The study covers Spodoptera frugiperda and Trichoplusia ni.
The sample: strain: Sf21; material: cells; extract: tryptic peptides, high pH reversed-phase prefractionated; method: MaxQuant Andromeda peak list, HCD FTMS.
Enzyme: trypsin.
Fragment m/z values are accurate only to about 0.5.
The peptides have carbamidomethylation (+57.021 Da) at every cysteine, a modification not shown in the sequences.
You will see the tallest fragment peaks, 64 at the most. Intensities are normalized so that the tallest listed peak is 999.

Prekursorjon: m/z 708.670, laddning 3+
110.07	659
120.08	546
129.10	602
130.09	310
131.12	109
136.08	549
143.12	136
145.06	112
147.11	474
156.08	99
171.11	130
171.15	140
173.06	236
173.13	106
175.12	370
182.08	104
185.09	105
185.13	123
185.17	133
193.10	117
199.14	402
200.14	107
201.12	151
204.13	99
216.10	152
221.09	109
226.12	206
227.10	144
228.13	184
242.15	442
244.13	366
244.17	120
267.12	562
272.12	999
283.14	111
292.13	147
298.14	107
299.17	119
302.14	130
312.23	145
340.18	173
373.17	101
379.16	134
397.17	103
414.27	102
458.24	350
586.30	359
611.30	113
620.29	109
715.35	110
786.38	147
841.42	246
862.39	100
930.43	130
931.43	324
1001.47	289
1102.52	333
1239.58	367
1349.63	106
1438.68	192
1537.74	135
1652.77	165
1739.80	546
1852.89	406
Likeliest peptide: DPACVM[+15.9949]FFEPM[+15.9949]LTAPLPR - weak; or AKLAACNSGGGGGGDASYPSTPK selected as M+1 - very weak
More than one sequence is compatible with the scan.
Ions assigned, taking the likeliest candidate: 175.12 = y1, 272.12 = y2, 193.10 = y3 2+, 242.15 = y4 2+, 458.24 = y8 2+, 841.42 = y14 2+, 786.38 = b13 2+, 1739.80 = b15, 1852.89 = b16, 185.17 = a2, 120.08 = imm. F